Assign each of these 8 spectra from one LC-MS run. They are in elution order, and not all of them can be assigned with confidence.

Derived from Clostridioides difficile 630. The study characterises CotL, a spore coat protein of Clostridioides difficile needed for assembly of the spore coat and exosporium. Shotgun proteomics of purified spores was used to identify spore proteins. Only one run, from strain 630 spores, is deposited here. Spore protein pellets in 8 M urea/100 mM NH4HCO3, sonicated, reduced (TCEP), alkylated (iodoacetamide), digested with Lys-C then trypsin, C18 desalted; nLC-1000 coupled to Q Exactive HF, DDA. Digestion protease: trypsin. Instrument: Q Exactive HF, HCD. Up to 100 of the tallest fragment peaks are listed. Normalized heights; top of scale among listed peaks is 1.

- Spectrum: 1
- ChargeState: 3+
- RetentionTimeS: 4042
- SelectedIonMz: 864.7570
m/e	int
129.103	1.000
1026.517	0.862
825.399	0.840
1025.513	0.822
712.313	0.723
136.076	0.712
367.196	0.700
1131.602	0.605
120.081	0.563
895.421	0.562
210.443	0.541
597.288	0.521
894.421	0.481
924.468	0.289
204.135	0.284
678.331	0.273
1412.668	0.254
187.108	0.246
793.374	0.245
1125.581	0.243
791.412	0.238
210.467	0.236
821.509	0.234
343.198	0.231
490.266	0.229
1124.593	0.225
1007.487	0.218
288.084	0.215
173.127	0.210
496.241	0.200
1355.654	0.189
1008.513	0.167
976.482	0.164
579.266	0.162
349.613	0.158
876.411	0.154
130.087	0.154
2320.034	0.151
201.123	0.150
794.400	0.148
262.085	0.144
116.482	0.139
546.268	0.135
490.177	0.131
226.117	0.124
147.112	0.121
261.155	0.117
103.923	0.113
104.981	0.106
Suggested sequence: VSFKESDTLTAGNDVTVIDTEYGK at M+3 [more likely than not, 80%] / VSFKESDTLTAGN(+0.98)DVTVIDTEYGK at M+2 [less likely, 20%]
Deamidation and a 13C precursor both add about 1 Da.
Peak labels (top candidate):
120.081  Imm-F
129.103  y1-H2O
130.087  y1-NH3
136.076  Imm-Y
147.112  y1
173.127  int(VT-CO)
187.108  b2
201.123  int(VT)
204.135  y2
343.198  int(LTAG)
367.196  y3
496.241  y4
546.268  b10-NH3(2+)
597.288  y5
712.313  y6
793.374  b7
825.399  y7
876.411  b8-H2O
894.421  b8
895.421  b8 iso1
924.468  y8
1025.513  y9
1026.517  y9 iso1
1124.593  y10

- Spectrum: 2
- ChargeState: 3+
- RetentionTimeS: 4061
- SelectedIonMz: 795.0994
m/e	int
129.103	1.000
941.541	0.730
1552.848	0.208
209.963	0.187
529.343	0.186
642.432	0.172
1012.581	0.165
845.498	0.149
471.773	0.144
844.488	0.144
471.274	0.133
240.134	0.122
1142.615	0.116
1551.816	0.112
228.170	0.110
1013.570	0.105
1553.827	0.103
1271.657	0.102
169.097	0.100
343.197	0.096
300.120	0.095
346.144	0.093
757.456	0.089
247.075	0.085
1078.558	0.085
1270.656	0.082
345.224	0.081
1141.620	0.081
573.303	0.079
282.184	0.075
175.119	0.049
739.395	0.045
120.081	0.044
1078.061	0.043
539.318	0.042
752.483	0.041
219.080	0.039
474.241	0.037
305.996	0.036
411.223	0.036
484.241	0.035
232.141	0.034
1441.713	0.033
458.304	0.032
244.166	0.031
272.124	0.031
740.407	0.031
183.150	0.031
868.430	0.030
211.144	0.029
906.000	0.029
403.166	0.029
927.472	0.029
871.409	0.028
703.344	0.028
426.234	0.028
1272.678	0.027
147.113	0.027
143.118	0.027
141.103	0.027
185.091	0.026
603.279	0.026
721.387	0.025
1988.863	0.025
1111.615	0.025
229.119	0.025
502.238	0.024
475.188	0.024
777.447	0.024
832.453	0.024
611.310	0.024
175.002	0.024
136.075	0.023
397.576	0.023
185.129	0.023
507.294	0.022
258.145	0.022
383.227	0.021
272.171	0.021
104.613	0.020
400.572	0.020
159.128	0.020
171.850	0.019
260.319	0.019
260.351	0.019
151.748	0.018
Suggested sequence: VKDMVEKPAIEEAPSDIAILGR at M+2 [almost certain, 99%]
Peak labels:
175.119  y1
211.144  b2-NH3
228.170  b2
232.141  y2
282.184  int(PAI)
300.120  int(PSD)
343.197  b3
345.224  y3
346.144  int(DMV)
411.223  int(PAIE)
426.234  int(EKPA)
458.304  y4
471.274  y9(2+)
471.773  y9(2+) iso1
474.241  b4
475.188  int(DMVE)
484.241  int(PSDIA)
529.343  y5
573.303  b5
642.432  y6
757.456  y7
844.488  y8
845.498  y8 iso1
941.541  y9
1012.581  y10
1111.615  b10
1141.620  y11
1142.615  y11 iso1
1270.656  y12
1271.657  y12 iso1
1551.816  y15

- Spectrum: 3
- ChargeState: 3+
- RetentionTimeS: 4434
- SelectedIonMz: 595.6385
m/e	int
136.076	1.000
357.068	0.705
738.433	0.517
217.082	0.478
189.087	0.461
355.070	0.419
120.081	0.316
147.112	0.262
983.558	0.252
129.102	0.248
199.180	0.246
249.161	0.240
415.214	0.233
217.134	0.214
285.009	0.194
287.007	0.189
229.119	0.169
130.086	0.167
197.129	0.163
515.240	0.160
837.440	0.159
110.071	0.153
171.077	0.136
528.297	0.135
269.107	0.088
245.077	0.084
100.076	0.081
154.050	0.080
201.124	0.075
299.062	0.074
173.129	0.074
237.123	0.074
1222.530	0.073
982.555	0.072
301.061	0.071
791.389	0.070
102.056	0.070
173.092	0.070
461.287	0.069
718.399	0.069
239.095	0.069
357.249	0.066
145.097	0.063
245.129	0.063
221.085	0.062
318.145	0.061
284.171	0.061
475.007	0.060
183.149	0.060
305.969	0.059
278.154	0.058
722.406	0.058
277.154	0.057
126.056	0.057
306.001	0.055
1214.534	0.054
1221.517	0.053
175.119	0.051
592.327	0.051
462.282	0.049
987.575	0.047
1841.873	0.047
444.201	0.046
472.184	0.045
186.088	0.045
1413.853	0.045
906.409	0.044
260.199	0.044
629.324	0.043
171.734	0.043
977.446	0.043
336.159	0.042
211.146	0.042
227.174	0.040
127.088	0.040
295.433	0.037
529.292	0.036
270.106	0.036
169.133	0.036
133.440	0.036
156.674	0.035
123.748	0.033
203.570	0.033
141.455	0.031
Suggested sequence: SEIDGQGNPFPILHMK at M+2 [highly likely, 90%]
Peak labels:
102.056  Imm-E
110.071  Imm-H
120.081  Imm-F
129.102  y1-H2O
130.086  y1-NH3
147.112  y1
189.087  a2
217.082  b2
278.154  y2
415.214  y3
461.287  int(PILH)
528.297  y4
592.327  int(PILHM)
738.433  y6
982.555  y8
983.558  y8 iso1

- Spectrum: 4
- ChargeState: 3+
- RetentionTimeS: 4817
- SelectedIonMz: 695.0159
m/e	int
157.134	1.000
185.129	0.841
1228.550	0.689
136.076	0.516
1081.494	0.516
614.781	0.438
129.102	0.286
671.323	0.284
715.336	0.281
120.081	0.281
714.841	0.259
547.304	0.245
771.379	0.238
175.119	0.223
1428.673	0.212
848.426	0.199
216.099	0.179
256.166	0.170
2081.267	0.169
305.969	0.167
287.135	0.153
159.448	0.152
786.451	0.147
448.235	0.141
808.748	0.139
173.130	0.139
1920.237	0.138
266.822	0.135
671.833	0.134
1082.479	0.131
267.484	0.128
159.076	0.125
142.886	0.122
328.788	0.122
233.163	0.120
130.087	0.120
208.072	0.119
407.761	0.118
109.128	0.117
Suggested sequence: ALASQALSIFGD(-18.01)HQDVMAAR [about even, 45%] / ALASQALSIFGDHQD(-18.01)VMAAR [about even, 40%] / none of these [less likely, 15%]
These differ only in where the modification sits.
Peak labels (top candidate):
120.081  Imm-F
157.134  a2
159.076  int(AS)
175.119  y1
185.129  b2
216.099  int(SQ)
256.166  b3
287.135  int(ASQ)
448.235  y4
547.304  y5
614.781  y11(2+)
671.323  y12(2+)
714.841  y13(2+)
715.336  y13(2+) iso1
771.379  y14(2+)
1081.494  y10
1228.550  y11
1428.673  y13

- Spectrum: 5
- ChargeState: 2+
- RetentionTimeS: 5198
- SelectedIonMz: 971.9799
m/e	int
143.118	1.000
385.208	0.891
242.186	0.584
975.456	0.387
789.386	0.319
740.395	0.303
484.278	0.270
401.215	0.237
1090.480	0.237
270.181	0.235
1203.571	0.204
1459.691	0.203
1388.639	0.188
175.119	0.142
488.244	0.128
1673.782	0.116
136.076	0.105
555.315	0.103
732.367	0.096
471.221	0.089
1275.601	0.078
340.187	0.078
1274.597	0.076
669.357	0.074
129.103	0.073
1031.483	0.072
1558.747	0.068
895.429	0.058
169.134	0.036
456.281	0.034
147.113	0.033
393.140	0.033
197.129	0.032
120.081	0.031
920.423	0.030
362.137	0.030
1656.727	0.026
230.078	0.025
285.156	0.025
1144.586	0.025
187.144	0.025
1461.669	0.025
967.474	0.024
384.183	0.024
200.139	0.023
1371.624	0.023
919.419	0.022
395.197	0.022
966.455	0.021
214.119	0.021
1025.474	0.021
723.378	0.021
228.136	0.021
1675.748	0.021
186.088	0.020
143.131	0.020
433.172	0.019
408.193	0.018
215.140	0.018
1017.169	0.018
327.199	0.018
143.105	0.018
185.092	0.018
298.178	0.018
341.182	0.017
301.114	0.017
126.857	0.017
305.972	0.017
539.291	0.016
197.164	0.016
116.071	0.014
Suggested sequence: (+57.02)-IVDVANALDGEGPFSPER [more likely than not, 70%] / none of these [less likely, 30%]
Peak labels:
120.081  Imm-F
143.118  a1
175.119  y1
185.092  int(SP)
186.088  int(AN)
242.186  a2
270.181  b2
285.156  int(VAN)
384.183  y3-NH3
385.208  b3
401.215  y3
456.281  a4
471.221  y4-NH3
484.278  b4
488.244  y4
555.315  b5
669.357  b6
723.378  b7-NH3
732.367  y6
740.395  b7
789.386  y7
975.456  y9
1090.480  y10
1203.571  y11
1274.597  y12
1275.601  y12 iso1
1371.624  y13-NH3
1388.639  y13
1459.691  y14
1558.747  y15
1656.727  y16-NH3
1673.782  y16

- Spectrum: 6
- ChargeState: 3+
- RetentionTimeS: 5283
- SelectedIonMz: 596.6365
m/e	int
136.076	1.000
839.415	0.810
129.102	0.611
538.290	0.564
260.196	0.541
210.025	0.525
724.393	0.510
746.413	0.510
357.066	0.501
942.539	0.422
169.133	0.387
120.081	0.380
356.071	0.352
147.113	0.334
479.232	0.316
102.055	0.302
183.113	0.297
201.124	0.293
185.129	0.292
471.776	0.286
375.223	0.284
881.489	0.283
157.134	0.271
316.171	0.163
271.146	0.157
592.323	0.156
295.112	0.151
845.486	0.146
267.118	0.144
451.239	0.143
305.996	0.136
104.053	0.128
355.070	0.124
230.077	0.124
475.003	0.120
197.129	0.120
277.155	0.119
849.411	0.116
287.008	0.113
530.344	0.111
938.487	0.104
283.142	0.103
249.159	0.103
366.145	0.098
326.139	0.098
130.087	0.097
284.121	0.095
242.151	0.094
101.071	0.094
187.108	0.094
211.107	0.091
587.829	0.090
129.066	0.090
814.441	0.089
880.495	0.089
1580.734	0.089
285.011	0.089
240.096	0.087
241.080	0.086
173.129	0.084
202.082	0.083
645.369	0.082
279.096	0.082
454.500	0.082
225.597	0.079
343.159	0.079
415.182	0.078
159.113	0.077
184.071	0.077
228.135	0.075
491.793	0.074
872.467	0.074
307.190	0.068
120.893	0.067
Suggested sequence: LAMYIQEVDSVYDLK at M+1 [almost certain, 99%]
Peak labels:
101.071  Imm-Q
102.055  Imm-E
104.053  Imm-M
129.102  y1-H2O
130.087  y1-NH3
136.076  Imm-Y
147.113  y1
157.134  a2
185.129  b2
260.196  y2
316.171  b3
375.223  y3
451.239  a4
479.232  b4
538.290  y4
592.323  b5
724.393  y6
839.415  y7
849.411  b7
938.487  y8

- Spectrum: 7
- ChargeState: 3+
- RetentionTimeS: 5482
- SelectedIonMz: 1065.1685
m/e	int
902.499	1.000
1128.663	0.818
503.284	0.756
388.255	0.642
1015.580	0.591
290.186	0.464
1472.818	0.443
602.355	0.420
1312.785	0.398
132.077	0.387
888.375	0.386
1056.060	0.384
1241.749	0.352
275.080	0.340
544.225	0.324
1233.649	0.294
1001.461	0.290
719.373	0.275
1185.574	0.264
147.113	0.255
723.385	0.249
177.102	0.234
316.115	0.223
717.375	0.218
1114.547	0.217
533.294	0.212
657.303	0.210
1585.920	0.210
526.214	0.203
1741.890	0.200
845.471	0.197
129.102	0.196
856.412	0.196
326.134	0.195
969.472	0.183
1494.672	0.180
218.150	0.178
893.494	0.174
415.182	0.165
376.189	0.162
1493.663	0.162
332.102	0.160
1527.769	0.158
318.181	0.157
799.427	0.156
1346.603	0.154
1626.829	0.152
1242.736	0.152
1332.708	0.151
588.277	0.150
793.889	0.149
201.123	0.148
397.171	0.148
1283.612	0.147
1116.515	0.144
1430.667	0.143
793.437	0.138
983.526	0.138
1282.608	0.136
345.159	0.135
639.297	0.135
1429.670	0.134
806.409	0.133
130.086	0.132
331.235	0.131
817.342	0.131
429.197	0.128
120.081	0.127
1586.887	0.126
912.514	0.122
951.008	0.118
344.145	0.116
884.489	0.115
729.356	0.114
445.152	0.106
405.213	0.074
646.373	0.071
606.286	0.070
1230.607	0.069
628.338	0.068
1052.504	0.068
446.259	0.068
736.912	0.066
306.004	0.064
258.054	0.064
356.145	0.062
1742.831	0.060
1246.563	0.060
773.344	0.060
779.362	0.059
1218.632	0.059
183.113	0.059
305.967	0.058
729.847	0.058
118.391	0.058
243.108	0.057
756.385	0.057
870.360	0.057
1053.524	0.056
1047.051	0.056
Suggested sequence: NC(+57.02)GPSLARPYINN(+0.98)QIFTEM(+15.99)YC(+57.02)LSDALK at M+1 [about even, 45%] / NC(+57.02)GPSLARPYIN(+0.98)NQIFTEM(+15.99)YC(+57.02)LSDALK at M+1 [less likely, 35%] / NC(+57.02)GPSLARPYINNQ(+0.98)IFTEM(+15.99)YC(+57.02)LSDALK at M+1 [less likely, 5%] / none of these [less likely, 15%]
Peak labels (top candidate):
120.081  Imm-F
129.102  y1-H2O
130.086  y1-NH3
147.113  y1
258.054  b2-NH3
275.080  b2
331.235  y3
332.102  b3
446.259  y4
533.294  y5
646.373  y6
729.847  b13(2+)
806.409  y7
856.412  b8
969.472  y8
1052.504  y9-CH4SO
1116.515  b10
1282.608  y21(2+)
1346.603  y11
1429.670  y12-CH4SO
1430.667  y12-CH4SO iso1
1493.663  y12
1494.672  y12 iso1

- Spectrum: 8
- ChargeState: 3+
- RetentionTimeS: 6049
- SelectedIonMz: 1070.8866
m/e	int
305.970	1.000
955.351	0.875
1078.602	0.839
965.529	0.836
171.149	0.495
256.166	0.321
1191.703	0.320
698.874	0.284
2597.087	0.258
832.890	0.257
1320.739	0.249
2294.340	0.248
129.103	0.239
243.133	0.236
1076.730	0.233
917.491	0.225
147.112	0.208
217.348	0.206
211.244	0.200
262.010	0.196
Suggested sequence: VVGIEEEKFNETIDQGTEILNSYIEVLK at M+1 [about even, 55%] / none of these [about even, 45%]
Peak labels:
129.103  y1-H2O
147.112  y1
171.149  a2
243.133  int(IE)
256.166  b3
965.529  y8
1191.703  y10
1320.739  y11